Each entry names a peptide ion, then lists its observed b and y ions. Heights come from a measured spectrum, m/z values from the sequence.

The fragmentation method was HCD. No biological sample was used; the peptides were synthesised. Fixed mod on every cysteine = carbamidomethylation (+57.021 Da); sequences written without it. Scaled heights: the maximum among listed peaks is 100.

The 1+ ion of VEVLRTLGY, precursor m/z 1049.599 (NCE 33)
229.118 47 b2
328.187 60 b3
441.271 12 b4
597.372 62 b5
609.336 15 y5
698.420 16 b6
722.420 10 y6
811.504 12 b7
821.488 100 y7
868.525 20 b8

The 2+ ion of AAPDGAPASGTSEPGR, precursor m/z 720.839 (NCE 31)
143.081 2 b2
175.119 1 y1
240.134 2 b3
329.193 11 y3
412.183 7 b5
458.236 1 y4
479.733 13 y10^2+
483.220 17 b6
515.252 1 y11^2+
545.268 2 y5
580.273 1 b7
601.276 2 y13^2+
646.315 2 y6
649.802 73 y14^2+
685.321 4 y15^2+
703.337 6 y7
790.369 8 y8
861.406 4 y9
958.459 100 y10
1029.496 5 y11
1086.517 9 y12
1201.544 6 y13
1298.597 4 y14

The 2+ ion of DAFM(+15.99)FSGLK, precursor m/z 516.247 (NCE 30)
147.113 45 y1
187.071 47 b2
260.197 7 y2
317.218 10 y3
334.140 26 b3
404.250 22 y4
423.215 100 y7^2+
481.175 6 b4
551.319 82 y5
698.354 93 y6
845.423 57 y7

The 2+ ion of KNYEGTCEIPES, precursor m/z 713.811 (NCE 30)
106.050 1 y1
235.092 4 y2
243.145 1 b2
332.145 100 y3
406.208 1 b3
445.229 2 y4
491.700 1 b8^2+
535.251 3 b4
592.273 1 b5
693.320 3 b6
853.351 3 b7
1095.478 40 b9

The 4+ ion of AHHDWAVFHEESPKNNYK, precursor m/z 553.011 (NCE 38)
147.113 87 y1
209.103 100 b2
231.098 7 b4^2+
310.176 23 y2
324.138 31 b5^2+
346.162 25 b3
359.656 28 b6^2+
382.208 14 y6^2+
415.867 24 y10^3+
424.219 25 y3
461.189 30 b4
538.262 41 y4
623.297 76 y10^2+
647.268 32 b5
666.357 14 y5
696.831 19 y11^2+
718.306 45 b6
746.365 30 y12^2+
763.410 45 y6
817.374 19 b7
850.442 18 y7
964.442 9 b8
979.484 32 y8
1108.527 29 y9
1245.586 10 y10

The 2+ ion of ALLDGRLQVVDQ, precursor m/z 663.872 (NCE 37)
147.076 72 y1
185.128 50 b2
262.103 100 y2
298.213 4 b3
361.172 7 y3
413.239 2 b4
434.256 3 b8^2+
460.240 2 y4
483.790 1 b9^2+
588.299 1 y5
626.362 14 b6
701.383 1 y6
739.446 6 b7
857.484 2 y7
867.505 39 b8
914.505 20 y8
966.573 36 b9
1029.532 25 y9
1065.641 19 b10
1142.616 23 y10
1180.668 20 b11
1255.700 1 y11

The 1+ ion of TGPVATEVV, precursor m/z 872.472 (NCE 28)
118.086 1 y1
217.155 10 y2
256.129 23 b3
346.197 3 y3
355.198 50 b4
426.235 100 b5
447.245 7 y4
518.282 9 y5
527.282 36 b6
656.325 85 b7
714.403 29 y7
755.393 86 b8
771.425 2 y8

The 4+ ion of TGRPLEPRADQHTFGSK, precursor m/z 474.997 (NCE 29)
147.113 11 y1
159.076 2 b2
226.119 1 y6^3+
234.145 4 y2
270.145 1 y5^2+
291.166 10 y3
315.178 6 b3
338.674 4 y6^2+
402.704 11 y7^2+
415.211 59 y11^3+
438.235 19 y4
453.569 12 b12^3+
487.252 10 b13^3+
525.314 2 b5
528.271 3 y14^3+
536.274 2 b14^3+
539.282 27 y5
547.291 100 b10^2+
555.281 7 b15^3+
584.292 11 b16^3+
599.311 1 y16^3+
611.320 43 b11^2+
622.313 3 y11^2+
654.357 73 b6
676.341 3 y6
679.850 11 b12^2+

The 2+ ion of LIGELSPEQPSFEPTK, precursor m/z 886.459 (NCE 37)
147.113 19 y1
227.175 40 b2
248.160 15 y2
284.197 30 b3
345.213 81 y3
413.239 24 b4
474.256 13 y4
580.285 4 y10^2+
621.324 11 y5
708.356 8 y6
805.409 100 y7
933.468 6 y8
1062.510 5 y9
1159.563 45 y10
1246.595 20 y11
1359.679 6 y12
1545.743 6 y14

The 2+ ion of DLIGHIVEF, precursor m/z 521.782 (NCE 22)
166.086 88 y1
229.118 41 b2
295.129 21 y2
325.187 2 b6^2+
342.202 8 b3
374.721 3 b7^2+
394.197 2 y3
399.224 1 b4
407.727 11 y7^2+
439.243 15 b8^2+
464.269 2 y8^2+
507.281 1 y4
536.283 13 b5
644.340 1 y5
649.367 29 b6
701.362 26 y6
748.435 68 b7
814.446 43 y7
877.478 100 b8

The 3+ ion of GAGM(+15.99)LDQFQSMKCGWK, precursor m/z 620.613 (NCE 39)
129.066 37 b2
147.113 100 y1
186.087 37 b3
333.192 12 y2
390.214 14 y3
550.244 50 y4
586.273 9 y9^2+
678.339 29 y5
809.380 20 y6
896.412 47 y7
1024.470 15 y8
1171.539 17 y9

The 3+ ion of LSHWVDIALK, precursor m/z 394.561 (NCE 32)
147.113 100 y1
201.123 30 b2
260.197 64 y2
331.234 87 y3
338.182 46 b3
369.682 7 b6^2+
444.318 40 y4
491.279 21 y8^2+
524.262 21 b4
534.795 28 y9^2+
559.345 51 y5
623.330 11 b5
658.413 31 y6
738.357 49 b6
844.493 61 y7
851.441 3 b7
922.478 3 b8

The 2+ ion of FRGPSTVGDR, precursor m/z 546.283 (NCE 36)
175.119 100 y1
304.177 21 b2
347.167 4 y3
366.188 3 y7^2+
446.236 10 y4
472.749 5 y9^2+
545.283 3 b5
547.283 17 y5
634.315 5 y6
646.331 9 b6
731.368 13 y7
745.399 9 b7
788.390 88 y8
802.421 5 b8
917.448 44 b9

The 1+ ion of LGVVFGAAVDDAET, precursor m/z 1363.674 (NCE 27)
171.113 1 b2
249.108 2 y2
270.181 10 b3
369.250 11 b4
516.318 14 b5
550.199 4 y5
573.340 9 b6
644.377 43 b7
649.268 6 y6
715.414 100 b8
720.305 12 y7
791.342 8 y8
814.482 56 b9
848.363 24 y9
929.509 20 b10
995.432 33 y10
1044.536 28 b11
1094.500 9 y11
1115.573 25 b12
1244.616 33 b13